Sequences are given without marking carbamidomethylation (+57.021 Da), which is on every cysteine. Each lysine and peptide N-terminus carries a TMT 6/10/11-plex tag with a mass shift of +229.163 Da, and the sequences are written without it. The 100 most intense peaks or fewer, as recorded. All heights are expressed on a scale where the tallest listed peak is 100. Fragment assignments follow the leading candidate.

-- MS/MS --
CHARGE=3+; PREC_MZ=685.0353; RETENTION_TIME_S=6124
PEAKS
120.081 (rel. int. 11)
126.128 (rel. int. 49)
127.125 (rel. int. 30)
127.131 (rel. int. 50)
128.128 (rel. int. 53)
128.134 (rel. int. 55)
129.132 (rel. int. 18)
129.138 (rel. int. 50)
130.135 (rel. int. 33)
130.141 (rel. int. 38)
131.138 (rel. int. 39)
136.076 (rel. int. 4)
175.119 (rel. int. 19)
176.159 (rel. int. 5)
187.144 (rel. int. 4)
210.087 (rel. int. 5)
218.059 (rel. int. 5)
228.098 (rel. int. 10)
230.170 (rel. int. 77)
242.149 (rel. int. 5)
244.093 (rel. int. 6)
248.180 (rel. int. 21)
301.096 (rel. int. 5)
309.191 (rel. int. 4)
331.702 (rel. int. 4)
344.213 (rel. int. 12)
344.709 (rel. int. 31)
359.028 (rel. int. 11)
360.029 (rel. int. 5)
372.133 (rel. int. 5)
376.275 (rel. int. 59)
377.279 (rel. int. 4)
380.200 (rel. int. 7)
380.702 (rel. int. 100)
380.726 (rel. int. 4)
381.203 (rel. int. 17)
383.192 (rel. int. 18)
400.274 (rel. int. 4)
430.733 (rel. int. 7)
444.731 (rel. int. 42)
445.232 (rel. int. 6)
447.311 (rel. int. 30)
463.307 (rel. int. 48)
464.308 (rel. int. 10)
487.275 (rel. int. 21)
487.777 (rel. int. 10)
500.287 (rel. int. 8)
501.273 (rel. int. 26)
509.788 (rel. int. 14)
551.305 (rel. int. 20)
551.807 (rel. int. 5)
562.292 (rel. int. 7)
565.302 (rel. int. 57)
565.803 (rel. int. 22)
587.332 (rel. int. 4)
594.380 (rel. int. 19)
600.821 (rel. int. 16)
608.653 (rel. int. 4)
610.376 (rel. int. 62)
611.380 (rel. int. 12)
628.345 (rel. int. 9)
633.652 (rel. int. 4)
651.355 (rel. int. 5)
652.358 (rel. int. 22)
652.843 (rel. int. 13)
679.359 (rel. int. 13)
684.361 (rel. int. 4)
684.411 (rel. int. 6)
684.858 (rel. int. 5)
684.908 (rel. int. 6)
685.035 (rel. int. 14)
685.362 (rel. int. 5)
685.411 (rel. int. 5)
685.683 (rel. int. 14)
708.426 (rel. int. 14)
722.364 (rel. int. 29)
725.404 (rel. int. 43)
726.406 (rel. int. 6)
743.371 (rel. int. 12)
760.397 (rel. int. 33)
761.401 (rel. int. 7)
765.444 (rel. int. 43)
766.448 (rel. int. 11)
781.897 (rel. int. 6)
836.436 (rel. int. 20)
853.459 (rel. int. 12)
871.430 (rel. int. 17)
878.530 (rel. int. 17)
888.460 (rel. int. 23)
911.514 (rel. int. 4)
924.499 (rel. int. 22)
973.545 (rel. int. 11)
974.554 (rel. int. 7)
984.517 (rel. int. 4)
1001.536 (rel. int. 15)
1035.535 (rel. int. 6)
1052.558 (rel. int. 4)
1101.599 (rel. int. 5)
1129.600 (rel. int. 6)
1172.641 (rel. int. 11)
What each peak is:
y1+: 376.275
y2+: 463.307
y3+: 610.376
y4+: 725.404
y5+: 853.459
y6+: 924.499
y7+: 1052.558
b4+: 760.397
b4++: 380.702
b5+: 888.460
b5++: 444.731
b6+: 1001.536
b6++: 501.273
b7+: 1129.600
b7++: 565.302
b8++: 600.821
b10++: 722.364
y5-NH3+: 836.436
y7-NH3+: 1035.535
b2-NH3+: 500.287
b3-NH3+: 628.345
b4-NH3+: 743.371
b5-NH3+: 871.430
b6-NH3+: 984.517
a6+: 973.545
a7+: 1101.599
parent-NH3+++: 679.359
parent+++: 685.035
int(QL): 242.149
int(QD): 244.093
imm(F): 120.081
cleaved tag: 230.170
reporter ion: 126.128
reporter ion: 127.125
reporter ion: 127.131
reporter ion: 128.128
reporter ion: 128.134
reporter ion: 129.132
reporter ion: 129.138
reporter ion: 130.135
reporter ion: 130.141
reporter ion: 131.138
y1+ 13C: 377.279
b4++ 13C: 381.203
b5++ 13C: 445.232
y2+ 13C: 464.308
b7++ 13C: 565.803
y3+ 13C: 611.380
y4+ 13C: 726.406
b4+ 13C: 761.401
a6+ 13C: 974.554
Proposed peptides:
1) RMQDQLQAQDFSK, probability 99%
Elemental formula: C82[13C]8H147N23[15N]2O27S; Calculated monoisotopic mass: 2052.0828 Da; Mass error: +0.6 ppm; Explained intensity: 72%; Bond coverage: 9 of 12; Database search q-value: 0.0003; From protein: EH domain-containing protein 3 (EHD3, Q9NZN3); Organism: Homo sapiens; Precursor neutral mass: 2052.084 Da; Stretches of unproven order: R1-D4

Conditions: The origin of the sample is Homo sapiens. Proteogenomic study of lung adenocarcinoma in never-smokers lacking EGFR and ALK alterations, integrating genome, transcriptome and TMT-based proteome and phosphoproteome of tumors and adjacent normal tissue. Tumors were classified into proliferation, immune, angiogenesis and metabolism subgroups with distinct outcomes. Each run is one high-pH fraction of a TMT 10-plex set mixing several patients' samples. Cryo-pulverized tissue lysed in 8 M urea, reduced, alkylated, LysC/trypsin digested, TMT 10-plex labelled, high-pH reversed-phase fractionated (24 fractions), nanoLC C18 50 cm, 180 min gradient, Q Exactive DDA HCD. The sample: material: lung tissue; clinical group: never-smoker lung adenocarcinoma without EGFR or ALK alteration; extract: tryptic peptides, high-pH reversed-phase fraction, global proteome; fraction: 12. Protease for the digest: trypsin. The mass spectrometer used was Q Exactive, with HCD as the fragmentation method.